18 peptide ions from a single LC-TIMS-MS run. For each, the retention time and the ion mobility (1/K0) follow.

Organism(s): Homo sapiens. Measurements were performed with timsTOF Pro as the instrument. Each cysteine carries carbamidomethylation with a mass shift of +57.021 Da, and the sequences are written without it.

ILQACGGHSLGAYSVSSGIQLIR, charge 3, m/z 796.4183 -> 1/K0 1.097, RT 67.7 min
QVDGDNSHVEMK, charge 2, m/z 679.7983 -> 1/K0 0.973, RT 18.0 min
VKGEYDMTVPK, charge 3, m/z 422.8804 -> 1/K0 0.793, RT 31.6 min
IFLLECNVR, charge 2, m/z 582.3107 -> 1/K0 0.902, RT 61.7 min
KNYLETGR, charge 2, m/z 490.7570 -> 1/K0 0.844, RT 17.2 min
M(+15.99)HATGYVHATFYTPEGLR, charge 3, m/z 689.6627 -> 1/K0 0.967, RT 46.8 min
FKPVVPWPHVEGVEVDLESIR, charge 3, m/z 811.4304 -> 1/K0 0.977, RT 83.5 min
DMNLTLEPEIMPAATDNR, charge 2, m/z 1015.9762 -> 1/K0 1.168, RT 79.5 min
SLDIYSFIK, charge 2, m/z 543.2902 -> 1/K0 0.878, RT 78.6 min
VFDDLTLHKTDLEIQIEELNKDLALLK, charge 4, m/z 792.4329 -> 1/K0 1.027, RT 99.5 min
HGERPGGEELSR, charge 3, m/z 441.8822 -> 1/K0 0.775, RT 12.6 min
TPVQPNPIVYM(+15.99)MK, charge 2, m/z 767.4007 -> 1/K0 1.042, RT 52.9 min
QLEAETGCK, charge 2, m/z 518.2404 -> 1/K0 0.847, RT 15.9 min
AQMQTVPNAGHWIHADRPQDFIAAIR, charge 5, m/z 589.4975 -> 1/K0 0.924, RT 69.2 min
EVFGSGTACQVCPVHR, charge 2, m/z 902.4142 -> 1/K0 1.094, RT 39.3 min
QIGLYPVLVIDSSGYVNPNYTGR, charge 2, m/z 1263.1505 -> 1/K0 1.324, RT 93.6 min
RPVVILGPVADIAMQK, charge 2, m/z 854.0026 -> 1/K0 1.119, RT 69.2 min
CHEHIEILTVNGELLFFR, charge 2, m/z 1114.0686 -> 1/K0 1.275, RT 81.8 min